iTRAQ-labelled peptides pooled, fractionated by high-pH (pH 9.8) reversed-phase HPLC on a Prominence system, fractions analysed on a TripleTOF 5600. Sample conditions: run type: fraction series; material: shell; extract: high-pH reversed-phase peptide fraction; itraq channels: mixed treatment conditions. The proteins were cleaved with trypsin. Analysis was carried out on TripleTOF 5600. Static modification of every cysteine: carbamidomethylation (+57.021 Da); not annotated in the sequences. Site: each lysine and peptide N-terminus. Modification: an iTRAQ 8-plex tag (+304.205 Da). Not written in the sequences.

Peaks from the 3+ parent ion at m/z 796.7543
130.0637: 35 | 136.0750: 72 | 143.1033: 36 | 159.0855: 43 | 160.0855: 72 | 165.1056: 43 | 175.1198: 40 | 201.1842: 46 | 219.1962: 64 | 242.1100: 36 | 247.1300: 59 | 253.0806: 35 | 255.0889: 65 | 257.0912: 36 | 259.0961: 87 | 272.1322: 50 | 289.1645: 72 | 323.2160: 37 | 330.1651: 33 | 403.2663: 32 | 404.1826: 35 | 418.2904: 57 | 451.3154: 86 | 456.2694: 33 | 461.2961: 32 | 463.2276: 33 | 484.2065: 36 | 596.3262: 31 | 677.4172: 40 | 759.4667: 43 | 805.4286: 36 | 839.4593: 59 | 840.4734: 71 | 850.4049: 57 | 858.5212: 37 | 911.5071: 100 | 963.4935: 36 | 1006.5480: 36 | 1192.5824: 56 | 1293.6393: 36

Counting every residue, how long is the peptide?
20 amino acid residues.

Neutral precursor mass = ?
2387.241 Da = 3 × (m/z − 1.00728).

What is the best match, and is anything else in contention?
#1 LSTAYAIATGTALGIFEDNR	near certain

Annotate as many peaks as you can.
136.0750 is imm Y, 175.1198 is y1, 272.1322 is y2-NH3, 289.1645 is y2, 404.1826 is y3, 418.2904 is b1, 677.4172 is b4, 840.4734 is b5, 850.4049 is y7, 911.5071 is b6, 963.4935 is y8, 1192.5824 is y11, 1293.6393 is y12

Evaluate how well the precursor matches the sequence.
That is an error of -9.6 ppm, since the calculated m/z is 796.7619.